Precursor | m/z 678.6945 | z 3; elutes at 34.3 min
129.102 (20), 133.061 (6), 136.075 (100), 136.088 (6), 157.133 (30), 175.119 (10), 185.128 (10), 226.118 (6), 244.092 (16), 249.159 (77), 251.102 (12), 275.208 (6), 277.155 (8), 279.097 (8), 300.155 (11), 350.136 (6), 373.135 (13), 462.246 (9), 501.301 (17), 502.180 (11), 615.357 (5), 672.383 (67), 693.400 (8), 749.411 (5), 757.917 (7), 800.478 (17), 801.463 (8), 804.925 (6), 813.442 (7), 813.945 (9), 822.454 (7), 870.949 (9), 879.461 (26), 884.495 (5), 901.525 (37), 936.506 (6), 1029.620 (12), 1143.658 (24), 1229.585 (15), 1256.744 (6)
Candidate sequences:
* YIDQEELNKTKPIWTR: 0.99
Mods: none
Elemental formula: C92H144N24O28
Monoisotopic mass: 2033.0582 Da
Matched intensity: 72%
Bond coverage: 11 of 15
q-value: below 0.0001
Assigned peaks: y1 (175.119) | y3 (462.246) | y5 (672.383) | y6 (800.478) | y7 (901.525) | y8 (1029.620) | y9 (1143.658) | y10 (1256.744) | y11^2 (693.400) | y12^2 (757.917) | y14^2 (879.461) | b2 (277.155) | y7-17 (884.495) | y12-17^2 (749.411) | y13-17^2 (813.442) | b14-18^2 (870.949) | a2 (249.159) | int(DQ) (244.092) | int(DQE) (373.135) | int(DQEE) (502.180) | immonium Y (136.075) | y13-17^2 13C (813.945)

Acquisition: The sample derives from Homo sapiens. Experimental condition: strain: HEK293T; material: cells; genotype: overexpression of Flag-tagged Amuc_2172; treatment: bait: Flag-Amuc_2172; extract: anti-Flag immunoprecipitation. The enzyme used for digestion was trypsin. The instrument in this experiment was Orbitrap Fusion Lumos; ions were fragmented by HCD.